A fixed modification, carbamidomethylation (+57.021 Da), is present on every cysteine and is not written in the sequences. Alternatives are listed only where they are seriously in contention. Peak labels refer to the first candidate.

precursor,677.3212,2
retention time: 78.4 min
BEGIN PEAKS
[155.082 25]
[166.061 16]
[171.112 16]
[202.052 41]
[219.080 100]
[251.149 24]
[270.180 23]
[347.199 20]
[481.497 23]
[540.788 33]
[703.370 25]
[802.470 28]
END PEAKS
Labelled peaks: 802.470 (y8), 219.080 (b2), 155.082 (b2-CH4SO)
Match: AM[Oxidation]ADM[Oxidation]GVDSIAIK, 60%; other, 40%

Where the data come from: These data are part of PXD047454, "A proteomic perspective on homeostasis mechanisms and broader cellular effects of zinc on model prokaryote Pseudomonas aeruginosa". Taxon: Pseudomonas aeruginosa PAO1. Recorded for this sample: material: cells; medium: M9 minimal medium; time: 16 h (mid-log phase). Proteins were cut into peptides with trypsin. MS instrument: Q Exactive.